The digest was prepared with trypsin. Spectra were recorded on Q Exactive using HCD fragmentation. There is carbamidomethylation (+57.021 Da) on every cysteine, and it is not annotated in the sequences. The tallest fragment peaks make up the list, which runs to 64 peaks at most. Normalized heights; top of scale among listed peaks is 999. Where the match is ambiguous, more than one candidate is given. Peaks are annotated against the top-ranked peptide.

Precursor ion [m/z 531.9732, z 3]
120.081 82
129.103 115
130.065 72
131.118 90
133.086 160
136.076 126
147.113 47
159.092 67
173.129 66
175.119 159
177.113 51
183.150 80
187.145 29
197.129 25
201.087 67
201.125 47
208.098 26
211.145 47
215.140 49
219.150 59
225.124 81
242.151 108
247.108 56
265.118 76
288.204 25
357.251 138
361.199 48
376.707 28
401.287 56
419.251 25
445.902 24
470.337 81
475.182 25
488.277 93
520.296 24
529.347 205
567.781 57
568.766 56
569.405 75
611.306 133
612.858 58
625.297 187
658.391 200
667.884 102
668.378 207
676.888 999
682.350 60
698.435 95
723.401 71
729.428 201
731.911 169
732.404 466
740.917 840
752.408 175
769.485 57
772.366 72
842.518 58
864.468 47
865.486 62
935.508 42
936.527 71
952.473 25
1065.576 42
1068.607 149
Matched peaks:
ion	m/z
y1	175.12
y2	288.20
y3	401.29
y4	529.35
y5	658.39
y6	729.43
y7	842.52
y9	1068.61
y10++	612.86
y11++	676.89
y12++	740.92
b2	242.15
b6	752.41
b6++	376.71
b7	865.49
b8	936.53
b9	1065.58
y11-H2O++	667.88
y11-NH3++	668.38
y12-H2O++	731.91
y12-NH3++	732.40
b2-NH3	225.12
internal-AE	201.09
Matches:
#1 IQQRPEIAEQLLR - 99%
Mods: none
Matched intensity: 62%
Precursor neutral mass: 1592.898 Da
Cleavage: one end was not made by the enzyme